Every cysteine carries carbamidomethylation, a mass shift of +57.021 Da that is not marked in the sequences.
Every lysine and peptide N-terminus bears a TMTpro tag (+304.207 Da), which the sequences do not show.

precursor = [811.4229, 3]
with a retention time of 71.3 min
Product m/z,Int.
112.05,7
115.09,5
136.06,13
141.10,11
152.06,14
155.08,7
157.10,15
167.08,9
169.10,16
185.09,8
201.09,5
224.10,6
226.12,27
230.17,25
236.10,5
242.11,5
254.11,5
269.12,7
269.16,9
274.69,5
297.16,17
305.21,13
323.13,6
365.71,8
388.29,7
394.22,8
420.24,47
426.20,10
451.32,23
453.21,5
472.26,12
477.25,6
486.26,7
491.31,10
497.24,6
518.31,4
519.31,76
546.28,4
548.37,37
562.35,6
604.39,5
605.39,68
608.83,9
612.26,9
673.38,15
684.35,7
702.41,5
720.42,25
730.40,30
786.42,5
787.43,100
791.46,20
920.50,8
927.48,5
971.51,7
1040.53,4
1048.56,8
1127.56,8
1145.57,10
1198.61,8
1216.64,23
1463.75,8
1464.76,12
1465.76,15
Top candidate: DVPGGGPSSSAPAGAEADGPK
Confidence: 99%
Mods: only the fixed ones | Elemental formula: C91[13C]14H168N24[15N]4O37 | Calculated monoisotopic mass: 2431.2476 Da | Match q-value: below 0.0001 | Neutral mass: 2431.247 Da | Order not fixed by the main ion series: P3-G4, P7-S8, P12-A13, G14-A15
Assigned peaks: AP-CO internal 141.10; PG internal 155.08; PS-CO internal 157.10; PS-H2O internal 167.08; AP internal 169.10; PS internal 185.09; AE internal 201.09; GPS-H2O internal 224.10; PAG internal 226.12; GPS internal 242.11; PGGG internal 269.12; y2++ 274.69; APAG internal 297.16; whole tag 305.21; b1+ 420.24; PAGAE internal 426.20; y1+ 451.32; PGGGPS internal 453.21; a2+ 491.31; PAGAEA internal 497.24; b2+ 519.31; y2+ 548.37; y3+ 605.39; y10++ 608.83; b4+ 673.38; y4-H2O+ 702.41; y4+ 720.42; b5+ 730.40; b6+ 787.43; y5+ 791.46; y6+ 920.50; b8+ 971.51; b9-H2O+ 1040.53; y8+ 1048.56; b10-H2O+ 1127.56; b10+ 1145.57; b11-H2O+ 1198.61; y10+ 1216.64

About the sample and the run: This one is from Homo sapiens. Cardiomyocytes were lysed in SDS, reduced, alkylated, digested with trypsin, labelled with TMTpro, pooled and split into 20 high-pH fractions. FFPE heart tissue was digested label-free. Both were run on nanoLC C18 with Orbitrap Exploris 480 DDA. Peptides were produced with trypsin as the protease. Mass spectrometer: Orbitrap Exploris 480. Fragmentation method: HCD.